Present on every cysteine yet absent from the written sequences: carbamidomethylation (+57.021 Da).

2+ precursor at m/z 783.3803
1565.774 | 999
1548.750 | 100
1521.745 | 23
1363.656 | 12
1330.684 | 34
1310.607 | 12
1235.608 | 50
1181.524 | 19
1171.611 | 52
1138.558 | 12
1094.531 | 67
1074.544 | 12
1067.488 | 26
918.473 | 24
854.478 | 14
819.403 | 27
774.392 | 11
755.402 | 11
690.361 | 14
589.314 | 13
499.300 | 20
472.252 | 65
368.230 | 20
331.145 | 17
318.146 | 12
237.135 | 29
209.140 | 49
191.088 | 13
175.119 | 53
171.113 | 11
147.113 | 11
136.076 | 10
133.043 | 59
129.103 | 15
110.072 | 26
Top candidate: AVCPGYVETPM[+15.9949]AVR
Est. probability: 90%
Alternative assignments: none in contention
Modifications: oxidation on M11; Molecular formula: C67H108N18O21S2; Calculated monoisotopic mass: 1564.7378 Da; Mass error: +5.3 ppm; Bonds covered: 8 of 13; Cleavage: one end was not made by the enzyme; Order not shown by the fragments: A1-V2, G5-Y6, P10-V13
Peak labels:
1565.774 | 999 <?>
1548.750 | 100 <?>
1521.745 | 23 <?>
1363.656 | 12 <?>
1330.684 | 34 <?>
1310.607 | 12 <?>
1235.608 | 50 <y11>
1181.524 | 19 <?>
1171.611 | 52 <y11-CH4SO>
1138.558 | 12 <y10>
1094.531 | 67 <?>
1074.544 | 12 <?>
1067.488 | 26 <?>
918.473 | 24 <y8>
854.478 | 14 <y8-CH4SO>
819.403 | 27 <y7>
774.392 | 11 <?>
755.402 | 11 <y7-CH4SO>
690.361 | 14 <y6>
589.314 | 13 <y5>
499.300 | 20 <?>
472.252 | 65 <?>
368.230 | 20 <?>
331.145 | 17 <b3>
318.146 | 12 <?>
237.135 | 29 <?>
209.140 | 49 <?>
191.088 | 13 <?>
175.119 | 53 <y1>
171.113 | 11 <b2>
147.113 | 11 <?>
136.076 | 10 <immonium Y>
133.043 | 59 <immonium C(cam)>
129.103 | 15 <?>
110.072 | 26 <?>

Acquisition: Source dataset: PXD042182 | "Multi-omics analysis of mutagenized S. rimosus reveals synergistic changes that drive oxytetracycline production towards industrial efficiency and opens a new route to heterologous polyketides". Origin (species): Streptomyces rimosus subsp. rimosus. Recorded for this sample: material: cells. Proteins were proteolysed with trypsin. What were the spectra measured on? Q Exactive HF. The software merged each recognised isotope cluster into one peak at charge 1.